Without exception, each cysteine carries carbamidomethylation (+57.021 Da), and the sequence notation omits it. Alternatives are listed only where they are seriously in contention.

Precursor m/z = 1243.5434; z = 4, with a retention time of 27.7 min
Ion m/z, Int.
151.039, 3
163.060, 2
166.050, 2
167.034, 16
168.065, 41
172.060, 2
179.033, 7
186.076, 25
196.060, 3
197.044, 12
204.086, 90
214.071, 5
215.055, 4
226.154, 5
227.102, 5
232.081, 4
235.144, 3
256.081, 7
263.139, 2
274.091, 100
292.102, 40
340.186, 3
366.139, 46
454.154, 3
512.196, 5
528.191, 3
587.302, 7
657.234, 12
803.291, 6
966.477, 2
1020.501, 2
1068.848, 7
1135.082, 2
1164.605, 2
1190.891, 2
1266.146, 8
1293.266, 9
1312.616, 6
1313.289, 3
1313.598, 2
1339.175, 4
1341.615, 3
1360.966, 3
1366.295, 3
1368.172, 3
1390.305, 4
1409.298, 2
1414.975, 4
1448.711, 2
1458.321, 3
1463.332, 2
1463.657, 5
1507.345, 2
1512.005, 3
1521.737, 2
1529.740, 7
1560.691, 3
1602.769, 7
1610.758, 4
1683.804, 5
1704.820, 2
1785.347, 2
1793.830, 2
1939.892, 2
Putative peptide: unknown
Precursor neutral mass: 4970.144 Da

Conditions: Digestion enzyme: trypsin. Ion dissociation was performed by HCD.